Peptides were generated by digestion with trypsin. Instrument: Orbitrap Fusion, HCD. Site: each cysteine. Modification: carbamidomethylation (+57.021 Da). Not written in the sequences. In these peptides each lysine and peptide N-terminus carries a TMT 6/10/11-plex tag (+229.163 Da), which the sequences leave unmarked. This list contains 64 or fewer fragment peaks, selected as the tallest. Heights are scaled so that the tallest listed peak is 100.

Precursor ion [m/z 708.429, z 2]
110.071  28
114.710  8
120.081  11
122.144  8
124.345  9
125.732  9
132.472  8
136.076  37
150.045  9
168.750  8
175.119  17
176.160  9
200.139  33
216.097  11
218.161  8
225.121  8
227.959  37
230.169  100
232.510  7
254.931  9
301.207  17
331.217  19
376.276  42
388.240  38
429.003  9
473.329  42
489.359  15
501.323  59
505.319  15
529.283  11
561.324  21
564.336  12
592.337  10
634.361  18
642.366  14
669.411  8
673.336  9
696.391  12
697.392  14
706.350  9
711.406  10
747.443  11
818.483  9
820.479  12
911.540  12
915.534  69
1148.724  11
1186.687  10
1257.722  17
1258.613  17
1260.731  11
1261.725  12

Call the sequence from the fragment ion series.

Neutral mass 1414.843 Da (precursor m/z 708.429, 2+).

y ions in order from the C-terminus, measured from water plus a proton (19.018):
y1 376.276: +357.258 = K(+229.16)
y2 505.319: +129.043 = E
y3 634.361: +129.042 = E
y4 747.443: +113.082 = L/I
y5 818.483: +71.040 = A
y6 915.534: +97.051 = P
Taking the last y ion from MH+ leaves 500.32 = a stretch of undetermined residues

From the N-terminus, the b series, with one proton (1.007) as its origin:
b1 331.217: +330.210 = T with the terminal +229.16
b2 388.240: +57.023 = G
b3 501.323: +113.083 = L/I
b5 669.411: +168.088 = a gap that may be A + P (this step gives no order)
b7 911.540: +242.129 = a gap that may be E + L/I (this step gives no order)
Difference between MH+ less water and the last b ion: 486.30 = a gap that may be E + K(+229.16) (this step gives no order)

This spectrum was matched to TGLPALEEK, which has a computed mass of 1414.844 Da. These steps cannot tell L from I.

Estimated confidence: high, 99%
Peak identities:
- y1, 376.276
- y2, 505.319
- y3, 634.361
- y4, 747.443
- y5, 818.483
- y6, 915.534
- b1, 331.217
- b2, 388.240
- b3, 501.323
- b5, 669.411
- b7, 911.540
- a3, 473.329
- whole tag, 230.169